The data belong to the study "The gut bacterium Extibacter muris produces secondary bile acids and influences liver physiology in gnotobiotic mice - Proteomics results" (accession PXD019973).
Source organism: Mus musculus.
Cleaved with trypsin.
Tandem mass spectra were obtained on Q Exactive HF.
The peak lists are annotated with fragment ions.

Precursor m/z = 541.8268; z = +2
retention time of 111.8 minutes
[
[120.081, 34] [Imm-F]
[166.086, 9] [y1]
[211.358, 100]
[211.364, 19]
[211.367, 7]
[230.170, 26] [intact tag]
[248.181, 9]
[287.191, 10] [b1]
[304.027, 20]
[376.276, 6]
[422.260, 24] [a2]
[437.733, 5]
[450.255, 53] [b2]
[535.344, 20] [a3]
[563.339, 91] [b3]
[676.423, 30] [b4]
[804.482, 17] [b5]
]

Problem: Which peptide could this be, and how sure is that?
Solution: (+229.16)-GYLLQIF
Est. probability: 99%

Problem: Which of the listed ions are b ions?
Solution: b1, b2, b3, b4 and b5.

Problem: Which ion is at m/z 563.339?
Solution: The peak at m/z 563.339 is b3: the first 3 residues (GYL), charge 1+.

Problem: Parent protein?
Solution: 4-hydroxyphenylpyruvate dioxygenase (Hpd, P49429), residues 330 to 336.